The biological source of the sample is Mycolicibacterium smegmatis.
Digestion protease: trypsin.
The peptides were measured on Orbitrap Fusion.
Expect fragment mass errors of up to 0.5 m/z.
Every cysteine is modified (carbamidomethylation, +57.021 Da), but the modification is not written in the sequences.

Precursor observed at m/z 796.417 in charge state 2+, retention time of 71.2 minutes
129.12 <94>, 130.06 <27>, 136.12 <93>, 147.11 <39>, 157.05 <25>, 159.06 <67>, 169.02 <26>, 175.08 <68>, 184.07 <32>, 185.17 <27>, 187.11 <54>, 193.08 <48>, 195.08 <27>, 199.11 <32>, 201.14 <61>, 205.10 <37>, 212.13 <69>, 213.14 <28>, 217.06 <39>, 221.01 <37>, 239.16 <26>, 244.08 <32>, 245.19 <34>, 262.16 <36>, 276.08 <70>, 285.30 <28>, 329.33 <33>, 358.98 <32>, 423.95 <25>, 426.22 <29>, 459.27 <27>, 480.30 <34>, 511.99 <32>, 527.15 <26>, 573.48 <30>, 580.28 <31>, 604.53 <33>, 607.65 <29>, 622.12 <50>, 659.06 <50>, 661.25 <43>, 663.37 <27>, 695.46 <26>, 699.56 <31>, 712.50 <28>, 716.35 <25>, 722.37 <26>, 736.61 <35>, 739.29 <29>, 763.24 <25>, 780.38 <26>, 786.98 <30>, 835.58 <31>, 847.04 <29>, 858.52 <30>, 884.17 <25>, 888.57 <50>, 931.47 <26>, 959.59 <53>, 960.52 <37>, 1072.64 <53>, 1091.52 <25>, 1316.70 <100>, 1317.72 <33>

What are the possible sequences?
M[Oxidation]GAPFLANIGTASAVR, near certain

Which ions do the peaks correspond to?
175.08 y1 +R
604.53 y6
661.25 y7 +G
888.57 y9 +NI
959.59 y10 +A
480.30 y10++
1072.64 y11 +L
1316.70 y13 +PF
659.06 y13++
205.10 b2 +M[Oxidation]G
276.08 b3 +A
931.47 b9
157.05 y1-H2O
187.11 b2-H2O
960.52 y10 M+1
1317.72 y13 M+1

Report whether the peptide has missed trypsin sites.
None.

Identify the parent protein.
Tripeptidyl-peptidase B Serine peptidase MEROPS family S33 (MSMEI_4194, I7GBS9), residues 195 to 210 (not unique: other genes encoding it, 1).

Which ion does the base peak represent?
What appears at m/z 1316.70 is y13, namely the last 13 residues (PFLANIGTASAVR), charge 1+.